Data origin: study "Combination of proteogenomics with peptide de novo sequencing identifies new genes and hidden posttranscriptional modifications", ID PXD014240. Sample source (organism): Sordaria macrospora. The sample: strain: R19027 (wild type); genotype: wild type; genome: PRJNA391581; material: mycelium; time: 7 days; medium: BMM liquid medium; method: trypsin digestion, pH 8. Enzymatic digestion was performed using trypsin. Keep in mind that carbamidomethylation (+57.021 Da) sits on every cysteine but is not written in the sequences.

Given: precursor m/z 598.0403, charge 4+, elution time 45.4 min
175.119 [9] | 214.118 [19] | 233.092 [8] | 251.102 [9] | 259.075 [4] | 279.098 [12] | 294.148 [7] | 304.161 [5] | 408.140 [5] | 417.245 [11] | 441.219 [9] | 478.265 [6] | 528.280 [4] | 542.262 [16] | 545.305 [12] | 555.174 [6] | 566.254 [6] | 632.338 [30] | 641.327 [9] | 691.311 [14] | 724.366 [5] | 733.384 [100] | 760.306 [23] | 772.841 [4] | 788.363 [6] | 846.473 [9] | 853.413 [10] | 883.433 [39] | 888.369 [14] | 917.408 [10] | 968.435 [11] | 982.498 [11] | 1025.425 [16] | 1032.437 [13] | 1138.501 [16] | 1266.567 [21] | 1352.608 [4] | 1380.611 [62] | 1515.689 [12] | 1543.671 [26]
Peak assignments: 733.384: y6, 1380.611: b11, 632.338: y5, 1543.671: b12, 760.306: b6, 1266.567: b10, 1025.425: b8, 1138.501: b9, 888.369: b7, 545.305: y4, 1515.689: a12, 417.245: y3, 175.119: y1, 846.473: y7, 304.161: y2, 1352.608: a11, 528.280: y4-NH3
Best match: EREETDQHLQNYITSQLER, 99%
Modified residues: none
Elemental formula: C99H157N31O38
Monoisotopic mass: 2388.1306 Da
Bonds covered: 13 of 18
Protein's organism: Sordaria macrospora
Precursor neutral mass: 2388.132 Da
Order not shown by the fragments: E1-D6
Apparently also in the isolation window: YDEM[Oxidation]VTFM[Oxidation]K, charge 2, m/z 598.25; its peaks: 279.098: b2, 294.148: y2, 408.140: b3, 441.219: y3, 542.262: y4, 555.174: b4, 788.363: y6, 917.408: y7, 1032.437: y8